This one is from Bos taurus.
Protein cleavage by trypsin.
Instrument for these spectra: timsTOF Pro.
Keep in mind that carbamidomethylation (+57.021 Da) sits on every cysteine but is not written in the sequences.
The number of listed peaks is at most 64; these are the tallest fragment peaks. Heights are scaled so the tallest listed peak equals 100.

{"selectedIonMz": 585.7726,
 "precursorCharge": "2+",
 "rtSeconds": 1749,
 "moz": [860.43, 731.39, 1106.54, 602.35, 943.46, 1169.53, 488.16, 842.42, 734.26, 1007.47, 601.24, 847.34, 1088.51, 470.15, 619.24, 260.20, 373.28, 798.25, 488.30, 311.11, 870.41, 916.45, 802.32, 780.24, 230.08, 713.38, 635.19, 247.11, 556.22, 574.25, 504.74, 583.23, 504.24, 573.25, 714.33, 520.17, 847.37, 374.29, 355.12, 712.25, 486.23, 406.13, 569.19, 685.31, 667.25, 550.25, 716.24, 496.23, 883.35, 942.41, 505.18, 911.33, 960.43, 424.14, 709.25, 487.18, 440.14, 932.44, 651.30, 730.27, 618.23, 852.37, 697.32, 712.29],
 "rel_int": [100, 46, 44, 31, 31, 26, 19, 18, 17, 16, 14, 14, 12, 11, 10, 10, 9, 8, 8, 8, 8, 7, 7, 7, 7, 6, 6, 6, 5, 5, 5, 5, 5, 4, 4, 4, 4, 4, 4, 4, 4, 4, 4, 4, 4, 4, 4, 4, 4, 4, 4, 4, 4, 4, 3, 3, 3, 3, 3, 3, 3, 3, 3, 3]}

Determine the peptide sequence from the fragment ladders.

The precursor is at m/z 585.7726, its charge is 2+, and its neutral mass is 1169.531 Da.

The y series goes from the C-terminus, and its starting value is water plus a proton (19.018):
y2 260.20: +241.18 = tentatively K + L/I, order unknown
y3 373.28: +113.08 = L/I
y4 488.30: +115.02 = D
y5 602.35: +114.05 = N
y6 731.39: +129.04 = E
y7 860.43: +129.04 = E
y8 1007.47: +147.04 = M(+15.99)
Last y ion to MH+: 163.07 = Y

b series from the N-terminal end, starting value H+ (1.007):
b2 311.11: +310.10 = tentatively M(+15.99) + Y, order unknown
b3 440.14: +129.03 = E
b4 569.19: +129.05 = E
b6 798.25: +229.06 = tentatively D + N, order unknown
b7 911.33: +113.08 = L/I
Step from the final b ion to the whole peptide (MH+ - H2O): 241.20 = tentatively K + L/I, order unknown

From these steps alone: YM(ox)EENDL[241.18]. I and L are not distinguished.

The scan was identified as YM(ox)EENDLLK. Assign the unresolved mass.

- LK: calculated 241.179, observed 241.18
Its calculated mass is 1169.527 Da, and the precursor gives 1169.531.

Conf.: very strong, 99%
What each peak is:
m/z 260.20: y2
m/z 373.28: y3
m/z 488.30: y4
m/z 602.35: y5
m/z 731.39: y6
m/z 860.43: y7
m/z 1007.47: y8
m/z 504.24: y8++
m/z 311.11: b2
m/z 440.14: b3
m/z 569.19: b4
m/z 798.25: b6
m/z 911.33: b7
m/z 713.38: y6-H2O
m/z 842.42: y7-H2O
m/z 943.46: y8-CH4SO
m/z 734.26: b6-CH4SO
m/z 780.24: b6-H2O
m/z 847.34: b7-CH4SO
m/z 960.43: b8-CH4SO
m/z 883.35: a7
m/z 406.13: M(ox)EE internal
m/z 488.16: EEND internal
m/z 504.74: y8++ iso1